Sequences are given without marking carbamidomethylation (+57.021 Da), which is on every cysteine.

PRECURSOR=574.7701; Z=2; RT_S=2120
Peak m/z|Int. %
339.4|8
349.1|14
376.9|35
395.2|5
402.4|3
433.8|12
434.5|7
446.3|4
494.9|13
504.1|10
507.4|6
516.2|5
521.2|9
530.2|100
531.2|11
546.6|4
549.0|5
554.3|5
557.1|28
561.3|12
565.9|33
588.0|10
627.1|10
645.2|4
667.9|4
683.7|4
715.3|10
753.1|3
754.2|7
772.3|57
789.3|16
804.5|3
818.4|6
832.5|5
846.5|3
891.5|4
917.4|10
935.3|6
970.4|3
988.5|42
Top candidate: GVGYGPGGGSGAAAA (0.99)
Modified residues: none
Elemental formula: C48H73N15O18
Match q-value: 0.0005
From protein: Major ampullate spidroin 3B variant 1 (MaSp3B1, A0A8X6QY90)
Species: Nephila pilipes
Neutral mass: 1147.526 Da
Specificity: one end was not made by the enzyme
Annotation: 504.1 y(7) | 561.3 y(8) | 715.3 y(10) | 772.3 y(11) | 935.3 y(12) | 376.9 b(4) | 645.2 b(8) | 789.3 b(10) | 917.4 b(12) | 988.5 b(13) | 754.2 y(11)-H2O | 627.1 b(8)-H2O | 970.4 b(13)-H2O | 349.1 a(4) | 818.4 a(11) | 565.9 precursor-H2O 2+

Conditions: The sample was taken from Nephila pilipes. Conditions of this sample: material: dragline silk. The digest was prepared with trypsin. The experiment used LTQ Orbitrap as its mass spectrometer. Fragment tolerance: 0.5 m/z.